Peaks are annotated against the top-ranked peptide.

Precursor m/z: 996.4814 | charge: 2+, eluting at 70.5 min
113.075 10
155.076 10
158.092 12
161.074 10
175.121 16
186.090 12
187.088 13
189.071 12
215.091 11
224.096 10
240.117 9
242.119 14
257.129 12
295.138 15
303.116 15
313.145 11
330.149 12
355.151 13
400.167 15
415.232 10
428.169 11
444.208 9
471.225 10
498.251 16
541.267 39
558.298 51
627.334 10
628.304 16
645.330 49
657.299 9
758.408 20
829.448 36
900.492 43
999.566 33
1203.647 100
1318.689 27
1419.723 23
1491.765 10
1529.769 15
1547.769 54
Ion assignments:
y13: 1203.647
y17: 1547.769
y6: 558.298
y7: 645.330
y10: 900.492
y6-NH3: 541.267
y9: 829.448
y11: 999.566
y14: 1318.689
y15: 1419.723
y8: 758.408
y7-NH3: 628.304
y1: 175.121
y17-H2O: 1529.769
b3: 303.116
y1-NH3: 158.092
b2: 189.071
a2: 161.074
Sequence: GMNAAGATDGFVAALSPGSAAR (firm)
Chemical formula: C83H134N26O29S
Monoisotopic mass: 1990.9531 Da
Bonds covered: 13 of 21
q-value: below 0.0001
Organism: Corynebacterium glutamicum
Neutral mass: 1990.948 Da

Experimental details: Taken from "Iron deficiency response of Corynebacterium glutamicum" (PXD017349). Derived from Corynebacterium glutamicum ATCC 13032. Protease: trypsin. Data acquired on TripleTOF 6600.